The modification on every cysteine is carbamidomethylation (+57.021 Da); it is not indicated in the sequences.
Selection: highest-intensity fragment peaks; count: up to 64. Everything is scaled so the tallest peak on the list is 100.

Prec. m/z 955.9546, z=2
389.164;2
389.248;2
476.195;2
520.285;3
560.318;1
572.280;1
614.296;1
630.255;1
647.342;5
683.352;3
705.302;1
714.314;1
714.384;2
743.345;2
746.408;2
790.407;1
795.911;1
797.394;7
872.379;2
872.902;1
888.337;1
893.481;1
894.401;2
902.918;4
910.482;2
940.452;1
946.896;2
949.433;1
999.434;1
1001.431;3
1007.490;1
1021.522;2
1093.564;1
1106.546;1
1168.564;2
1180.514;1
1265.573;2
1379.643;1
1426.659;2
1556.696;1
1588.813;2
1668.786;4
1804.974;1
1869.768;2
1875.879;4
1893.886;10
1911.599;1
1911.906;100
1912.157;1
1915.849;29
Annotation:
ion	m/z
y2	389.25
y3	520.29
y4	683.35
y5	797.39
y6	910.48
y8	1168.56
y10	1426.66
y12	1668.79
b5	614.30
b6	743.35
b7	872.38
b8	1001.43
y7-18	1021.52
Plausible peptides:
* EIIEEEEEINYMK(hib)R [90%]
Formula: C82H131N19O31S
Error: -1.7 ppm
Intensity explained: 15%
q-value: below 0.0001
From protein: Iodotyrosine deiodinase 1 (Iyd, Q9DCX8)
Residues: 147-160
Protein's organism: Mus musculus
Observed mass: 1909.895 Da

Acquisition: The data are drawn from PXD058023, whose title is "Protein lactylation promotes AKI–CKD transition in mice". Source organism: Mus musculus. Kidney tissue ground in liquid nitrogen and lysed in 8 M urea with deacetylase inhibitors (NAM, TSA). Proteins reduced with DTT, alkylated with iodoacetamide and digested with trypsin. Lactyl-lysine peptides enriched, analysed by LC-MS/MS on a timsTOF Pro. Recorded for this sample: material: kidney. Proteolysis was carried out with trypsin. Spectra were acquired on timsTOF Pro. Peaks come from MaxQuant's processed lists, in which most multiply charged fragments are given as 1+.